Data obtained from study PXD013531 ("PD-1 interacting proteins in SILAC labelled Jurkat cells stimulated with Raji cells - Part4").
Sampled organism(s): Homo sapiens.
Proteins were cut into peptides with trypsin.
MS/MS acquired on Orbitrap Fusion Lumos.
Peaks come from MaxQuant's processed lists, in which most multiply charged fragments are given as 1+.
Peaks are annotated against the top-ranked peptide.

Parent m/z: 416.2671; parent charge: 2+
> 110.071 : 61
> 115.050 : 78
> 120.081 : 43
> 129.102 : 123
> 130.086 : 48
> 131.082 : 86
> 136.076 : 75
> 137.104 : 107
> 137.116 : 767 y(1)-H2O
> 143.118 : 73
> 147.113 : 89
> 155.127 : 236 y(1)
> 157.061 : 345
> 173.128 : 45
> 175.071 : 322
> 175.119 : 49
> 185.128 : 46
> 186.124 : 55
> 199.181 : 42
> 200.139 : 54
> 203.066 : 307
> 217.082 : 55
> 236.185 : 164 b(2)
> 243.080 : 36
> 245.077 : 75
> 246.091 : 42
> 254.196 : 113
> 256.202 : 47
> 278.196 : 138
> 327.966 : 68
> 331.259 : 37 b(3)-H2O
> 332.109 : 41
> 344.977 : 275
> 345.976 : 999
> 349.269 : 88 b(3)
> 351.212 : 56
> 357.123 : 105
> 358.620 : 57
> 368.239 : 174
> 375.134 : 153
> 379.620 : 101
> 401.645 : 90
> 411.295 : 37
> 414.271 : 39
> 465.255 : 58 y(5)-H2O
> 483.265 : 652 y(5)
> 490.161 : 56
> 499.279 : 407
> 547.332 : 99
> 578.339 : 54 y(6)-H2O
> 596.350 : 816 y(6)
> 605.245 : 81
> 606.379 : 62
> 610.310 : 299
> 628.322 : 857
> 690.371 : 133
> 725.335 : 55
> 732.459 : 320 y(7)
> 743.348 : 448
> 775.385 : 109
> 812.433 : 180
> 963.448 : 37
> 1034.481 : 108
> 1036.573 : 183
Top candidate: VK(+8.01)LPSGSK(+8.01)
Match probability: 99%
Calculated monoisotopic mass: 830.5197 Da; Share of listed intensity explained: 29%; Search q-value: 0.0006; Taxon: Homo sapiens; Observed mass: 830.520 Da; Order not fixed by the main ion series: P4-S7